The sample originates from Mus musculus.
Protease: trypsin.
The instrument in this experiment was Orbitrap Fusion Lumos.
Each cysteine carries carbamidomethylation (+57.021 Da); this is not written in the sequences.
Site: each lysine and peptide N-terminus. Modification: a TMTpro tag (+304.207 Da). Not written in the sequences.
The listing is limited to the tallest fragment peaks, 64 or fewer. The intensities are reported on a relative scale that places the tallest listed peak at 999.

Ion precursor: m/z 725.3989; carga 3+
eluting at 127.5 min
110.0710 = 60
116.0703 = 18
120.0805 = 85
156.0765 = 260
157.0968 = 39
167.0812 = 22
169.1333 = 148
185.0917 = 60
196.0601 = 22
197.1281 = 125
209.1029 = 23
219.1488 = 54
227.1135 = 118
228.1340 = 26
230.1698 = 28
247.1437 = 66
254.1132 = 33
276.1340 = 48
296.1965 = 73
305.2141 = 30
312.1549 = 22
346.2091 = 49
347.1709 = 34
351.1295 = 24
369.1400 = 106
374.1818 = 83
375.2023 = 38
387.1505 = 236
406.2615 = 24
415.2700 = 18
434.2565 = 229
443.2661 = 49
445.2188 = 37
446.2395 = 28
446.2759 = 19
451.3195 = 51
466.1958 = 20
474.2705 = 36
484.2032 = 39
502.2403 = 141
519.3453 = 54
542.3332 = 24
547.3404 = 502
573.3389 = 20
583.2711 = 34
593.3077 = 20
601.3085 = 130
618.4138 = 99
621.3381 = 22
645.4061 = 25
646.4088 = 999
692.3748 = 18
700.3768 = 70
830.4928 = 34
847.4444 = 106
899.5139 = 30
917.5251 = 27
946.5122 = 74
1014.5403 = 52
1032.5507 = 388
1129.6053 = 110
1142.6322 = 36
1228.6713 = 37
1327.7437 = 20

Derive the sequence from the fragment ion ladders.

The precursor sits at m/z 725.3989 with charge 3+, so the neutral mass is 2173.175 Da.

Here is the y series, read from the C-terminus and starting from water plus a proton (19.018):
y1 156.0765: +137.0587 = H
y2 227.1135: +71.0370 = A
y3 374.1818: +147.0683 = F
y4 445.2188: +71.0370 = A
y5 502.2403: +57.0215 = G
y6 601.3085: +99.0682 = V
y7 700.3768: +99.0683 = V
y8 847.4444: +147.0676 = F
y9 946.5122: +99.0678 = V
y11 1142.6322: +196.1200 = a gap that could be P + V
From the last y ion to the whole peptide (MH+): 1031.55 = a gap, not read here

From the N-terminus, the b series, with one proton (1.007) as its origin:
b1 434.2565: +433.2492 = E with the terminal +304.21
b2 547.3404: +113.0839 = L/I
b3 646.4088: +99.0684 = V
b5 830.4928: +184.0840 = a gap that could be P + S
b6 917.5251: +87.0323 = S
b7 1032.5507: +115.0256 = D
b8 1129.6053: +97.0546 = P
b9 1228.6713: +99.0660 = V
b10 1327.7437: +99.0724 = V

These steps get as far as ELV{184.0840}SDPVVFVVGAFAH, leaving the gaps open. Each L may be isoleucine.

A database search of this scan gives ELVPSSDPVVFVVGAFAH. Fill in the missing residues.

PS accounts for the 184.0840 gap (calc. 184.085).
The whole peptide comes to 2173.174 Da, against 2173.175 measured.

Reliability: secure
Marked peaks: 110.0710 -> imm H; 120.0805 -> imm F; 156.0765 -> y1; 157.0968 -> internal-VG; 167.0812 -> internal-PS-H2O; 169.1333 -> internal-VP-CO; 185.0917 -> internal-PS; 197.1281 -> internal-VP; 209.1029 -> y2-H2O; 219.1488 -> internal-VF-CO; 227.1135 -> y2; 228.1340 -> internal-VGA; 247.1437 -> internal-VF; 276.1340 -> internal-GAF; 296.1965 -> internal-PVV; 305.2141 -> tag ion; 312.1549 -> internal-DPV; 346.2091 -> internal-VVF; 347.1709 -> internal-GAFA; 374.1818 -> y3; 375.2023 -> internal-VGAF; 387.1505 -> internal-PSSD; 406.2615 -> a1; 434.2565 -> b1; 443.2661 -> internal-PVVF; 445.2188 -> y4; 484.2032 -> internal-PSSDP; 502.2403 -> y5; 519.3453 -> a2; 542.3332 -> internal-PVVFV; 547.3404 -> b2; 583.2711 -> internal-PSSDPV; 601.3085 -> y6; 618.4138 -> a3; 646.4088 -> b3; 700.3768 -> y7; 830.4928 -> b5; 847.4444 -> y8; 899.5139 -> b6-H2O; 917.5251 -> b6; 946.5122 -> y9; 1014.5403 -> b7-H2O; 1032.5507 -> b7; 1129.6053 -> b8; 1142.6322 -> y11; 1228.6713 -> b9; 1327.7437 -> b10